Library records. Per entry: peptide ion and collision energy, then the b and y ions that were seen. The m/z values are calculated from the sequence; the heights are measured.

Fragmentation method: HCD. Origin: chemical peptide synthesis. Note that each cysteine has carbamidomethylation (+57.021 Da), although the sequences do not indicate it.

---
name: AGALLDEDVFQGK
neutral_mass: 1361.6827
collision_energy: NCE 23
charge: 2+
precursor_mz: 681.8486
peak_list:
- [937.426, 999, "y8"]
- [1050.510, 736, "y9"]
- [313.187, 703, "b4"]
- [426.271, 531, "b5"]
- [200.103, 411, "b3"]
- [204.134, 334, "y2"]
- [822.399, 293, "y7"]
- [479.261, 270, "y4"]
- [582.301, 210, "y10++"]
- [693.357, 197, "y6"]
- [670.341, 196, "b7"]
- [332.193, 169, "y3"]
- [541.298, 150, "b6"]
- [884.436, 134, "b9"]
- [578.330, 121, "y5"]
- [147.113, 104, "y1"]
- [1159.563, 97, "b11"]
- [1163.594, 96, "y10"]
- [617.819, 93, "y11++"]
- [1031.504, 83, "b10"]
- [646.330, 77, "y12++"]
- [129.066, 65, "b2"]
- [525.759, 47, "y9++"]

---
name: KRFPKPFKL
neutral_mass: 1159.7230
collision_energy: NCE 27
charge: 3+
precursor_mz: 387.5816
peak_list:
- [329.213, 999, "b5++"]
- [515.321, 895, "b8++"]
- [504.318, 853, "y4"]
- [451.274, 450, "b7++"]
- [657.419, 440, "b5"]
- [132.102, 424, "y1"]
- [252.663, 378, "y4++"]
- [260.197, 376, "y2"]
- [529.325, 331, "b4"]
- [407.265, 146, "y3"]
- [901.541, 119, "b7"]
- [377.740, 109, "b6++"]
- [432.272, 82, "b3"]
- [516.821, 77, "y8++"]
- [285.203, 76, "b2"]
- [265.166, 57, "b4++"]
- [632.413, 34, "y5"]
- [754.472, 21, "b6"]
- [365.237, 15, "y6++"]
- [216.640, 9, "b3++"]

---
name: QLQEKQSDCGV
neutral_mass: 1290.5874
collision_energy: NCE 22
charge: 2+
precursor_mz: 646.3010
peak_list:
- [335.138, 999, "y3"]
- [1050.452, 808, "y9"]
- [242.150, 764, "b2"]
- [175.108, 699, "y2"]
- [922.393, 646, "y8"]
- [559.251, 578, "b9++"]
- [793.351, 565, "y7"]
- [587.761, 493, "b10++"]
- [525.730, 436, "y9++"]
- [450.165, 398, "y4"]
- [537.197, 351, "y5"]
- [957.464, 319, "b8"]
- [665.256, 291, "y6"]
- [370.208, 226, "b3"]
- [499.251, 218, "b4"]
- [479.235, 187, "b8++"]
- [842.437, 148, "b7"]
- [118.086, 142, "y1"]
- [582.272, 121, "y10++"]
- [755.405, 107, "b6"]
- [627.346, 87, "b5"]
- [1163.536, 56, "y10"]
- [1117.494, 50, "b9"]
- [1174.516, 24, "b10"]

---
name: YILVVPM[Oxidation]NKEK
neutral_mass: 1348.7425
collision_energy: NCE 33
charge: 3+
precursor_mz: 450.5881
peak_list:
- [762.381, 999, "y6"]
- [381.694, 762, "y6++"]
- [277.155, 308, "b2"]
- [431.229, 265, "y7++"]
- [861.450, 250, "y7"]
- [147.113, 101, "y1"]
- [518.293, 93, "y4"]
- [537.305, 67, "y9++"]
- [665.329, 63, "y5"]
- [960.518, 61, "y8"]
- [390.239, 57, "b3"]
- [537.804, 40, "b9++"]
- [480.763, 29, "y8++"]
- [404.250, 23, "y3"]
- [276.155, 22, "y2"]
- [489.307, 21, "b4"]
- [593.847, 10, "y10++"]
- [602.326, 9, "b10++"]
- [333.168, 9, "y5++"]

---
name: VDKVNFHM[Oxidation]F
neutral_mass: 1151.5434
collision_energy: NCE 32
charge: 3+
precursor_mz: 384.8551
peak_list:
- [450.181, 999, "y3"]
- [313.122, 627, "y2"]
- [343.198, 595, "b3"]
- [810.360, 509, "y6"]
- [711.292, 482, "y5"]
- [166.086, 368, "y1"]
- [597.249, 269, "y4"]
- [469.731, 222, "y7++"]
- [527.245, 203, "y8++"]
- [442.266, 85, "b4"]

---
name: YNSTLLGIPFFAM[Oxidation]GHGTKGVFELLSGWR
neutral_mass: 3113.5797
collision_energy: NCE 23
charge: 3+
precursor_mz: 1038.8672
peak_list:
- [1127.067, 999, "y20++"]
- [1212.120, 571, "y22++"]
- [1268.662, 304, "y23++"]
- [1128.070, 301, "b21++"]
- [1183.609, 90, "y21++"]
- [862.467, 89, "b8"]
- [1325.204, 66, "y24++"]
- [175.119, 60, "y1"]
- [692.361, 57, "b6"]
- [278.114, 54, "b2"]
- [1007.531, 52, "y8"]
- [1419.244, 50, "y26++"]
- [579.277, 48, "b5"]
- [749.383, 42, "b7"]
- [931.473, 25, "y17++"]
- [466.193, 23, "b4"]

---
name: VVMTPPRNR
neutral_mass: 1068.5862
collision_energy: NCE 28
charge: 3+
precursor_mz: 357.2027
peak_list:
- [436.232, 999, "y7++"]
- [485.766, 626, "y8++"]
- [320.188, 329, "y5++"]
- [175.119, 201, "y1"]
- [370.712, 146, "y6++"]
- [639.369, 96, "y5"]
- [199.144, 79, "b2"]
- [740.416, 36, "y6"]
- [542.316, 33, "y4"]

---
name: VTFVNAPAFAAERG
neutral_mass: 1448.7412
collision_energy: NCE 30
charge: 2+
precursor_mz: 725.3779
peak_list:
- [818.416, 999, "y8"]
- [1003.496, 593, "y10"]
- [889.453, 251, "y9"]
- [1102.564, 165, "y11"]
- [348.192, 121, "b3"]
- [361.183, 110, "y3"]
- [361.185, 110, "y7++"]
- [201.123, 89, "b2"]
- [432.220, 86, "y4"]
- [1249.632, 78, "y12"]
- [409.711, 68, "y8++"]
- [632.340, 57, "b6"]
- [503.257, 57, "y5"]
- [650.326, 45, "y6"]
- [721.363, 39, "y7"]
- [447.260, 38, "b4"]
- [232.140, 36, "y2"]
- [561.303, 18, "b5"]
- [445.230, 17, "y9++"]
- [1350.680, 6, "y13"]
- [551.786, 4, "y11++"]
- [502.251, 4, "y10++"]
- [625.320, 3, "y12++"]
- [729.393, 3, "b7"]

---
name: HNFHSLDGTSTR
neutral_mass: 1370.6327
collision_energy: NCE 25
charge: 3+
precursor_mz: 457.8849
peak_list:
- [636.295, 999, "y6"]
- [312.138, 721, "b5++"]
- [521.268, 528, "y5"]
- [426.193, 466, "b7++"]
- [268.622, 365, "b4++"]
- [749.379, 258, "y7"]
- [368.680, 214, "b6++"]
- [617.794, 210, "y11++"]
- [836.411, 195, "y8"]
- [536.236, 171, "b4"]
- [623.268, 115, "b5"]
- [363.199, 99, "y3"]
- [399.178, 97, "b3"]
- [464.246, 91, "y4"]
- [454.704, 84, "b8++"]
- [252.109, 81, "b2"]
- [487.239, 75, "y9++"]
- [560.773, 48, "y10++"]
- [175.119, 45, "y1"]
- [505.228, 28, "b9++"]
- [418.709, 20, "y8++"]
- [375.193, 19, "y7++"]
- [276.167, 18, "y2"]

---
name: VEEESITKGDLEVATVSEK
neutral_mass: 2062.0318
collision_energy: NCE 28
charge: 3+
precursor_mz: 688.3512
peak_list:
- [917.968, 999, "y17++"]
- [688.867, 578, "y13++"]
- [229.118, 551, "b2"]
- [788.925, 385, "y15++"]
- [634.341, 344, "y6"]
- [853.446, 309, "y16++"]
- [982.489, 302, "y18++"]
- [733.409, 246, "y7"]
- [563.304, 181, "y5"]
- [862.452, 137, "y8"]
- [363.187, 132, "y3"]
- [745.409, 126, "y14++"]
- [1147.584, 124, "y11"]
- [973.484, 116, "b9"]
- [358.161, 115, "b3"]
- [638.343, 83, "y12++"]
- [665.822, 68, "b12++"]
- [1088.511, 63, "b10"]
- [462.256, 59, "y4"]
- [1330.637, 50, "b12"]
- [487.203, 49, "b4"]
- [975.536, 45, "y9"]
- [147.113, 45, "y1"]
- [601.301, 42, "b11++"]
- [544.759, 42, "b10++"]
- [1201.595, 34, "b11"]
- [1275.679, 26, "y12"]
- [367.208, 21, "y7++"]
- [276.155, 18, "y2"]
- [1376.727, 11, "y13"]
- [574.235, 8, "b5"]
- [317.674, 8, "y6++"]